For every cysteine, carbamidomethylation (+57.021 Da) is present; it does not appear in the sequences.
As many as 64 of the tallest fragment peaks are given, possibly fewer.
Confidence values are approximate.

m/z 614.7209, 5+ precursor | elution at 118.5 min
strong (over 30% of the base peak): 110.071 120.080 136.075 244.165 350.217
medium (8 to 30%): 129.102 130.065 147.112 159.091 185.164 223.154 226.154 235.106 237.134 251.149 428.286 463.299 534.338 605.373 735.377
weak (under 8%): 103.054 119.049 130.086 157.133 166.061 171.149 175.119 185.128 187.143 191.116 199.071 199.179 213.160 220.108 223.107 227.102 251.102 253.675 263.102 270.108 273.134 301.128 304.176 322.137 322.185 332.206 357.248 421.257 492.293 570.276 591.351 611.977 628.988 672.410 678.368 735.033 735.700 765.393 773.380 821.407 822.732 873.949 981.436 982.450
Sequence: LVHIAAFDTAFHYHRPEIWSSYALPK
Estimated confidence: 99%
Alternative assignments: none in contention
Monoisotopic mass: 3068.5661 Da
Backbone bonds with an ion: 13 of 25
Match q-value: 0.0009
Stretches of unproven order: L1-V2, T9-H12, Y13-S21
Interpreted peaks: 147.112 -> y1; 244.165 -> y2; 357.248 -> y3; 428.286 -> y4; 591.351 -> y5; 873.949 -> y14^2; 735.033 -> y18^3; 773.380 -> y19^3; 213.160 -> b2; 350.217 -> b3; 463.299 -> b4; 534.338 -> b5; 605.373 -> b6; 129.102 -> y1-H2O; 130.086 -> y1-NH3; 226.154 -> y2-H2O; 332.206 -> b3-H2O; 185.164 -> a2; 157.133 -> internal IA-CO; 185.128 -> internal IA; 223.107 -> internal SY-CO; 223.154 -> internal HI-CO; 227.102 -> internal PE; 235.106 -> internal YA; 237.134 -> internal VH; 251.102 -> internal SY; 251.149 -> internal HI; 263.102 -> internal FD; 273.134 -> internal HY-CO; 301.128 -> internal HY; 322.137 -> internal SYA; 322.185 -> internal HIA; 421.257 -> internal VHIA; 110.071 -> imm(H); 120.080 -> imm(F); 136.075 -> imm(Y); 159.091 -> imm(W)

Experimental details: The proteins were cleaved with trypsin. Instrument: Q Exactive, HCD.